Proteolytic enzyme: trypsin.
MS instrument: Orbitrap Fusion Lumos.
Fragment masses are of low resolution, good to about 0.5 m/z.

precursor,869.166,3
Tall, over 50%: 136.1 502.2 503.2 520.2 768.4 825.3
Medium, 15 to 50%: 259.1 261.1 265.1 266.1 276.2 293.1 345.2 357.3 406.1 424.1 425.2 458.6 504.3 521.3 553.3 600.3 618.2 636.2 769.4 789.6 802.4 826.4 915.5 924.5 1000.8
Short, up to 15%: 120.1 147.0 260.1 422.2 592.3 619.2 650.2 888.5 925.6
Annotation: 345.2 b7++ | 422.2 b4 | 503.2 y5 | 504.3 y5 isotope | 592.3 b6 | 600.3 y6 | 768.4 y8 | 769.4 y8 isotope | 789.6 y17++ | 802.4 b8 | 825.3 y9 | 826.4 y9 isotope | 915.5 b9 | 924.5 y10 | 925.6 y10 isotope
Sequences that fit:
1. ARPPAVPLLLPPASAETVGPAPSGALR | probable, 90%
PTMs: none | Chemical formula: C118H197N33O33 | Intensity explained: 45% | Bonds covered: 11 of 26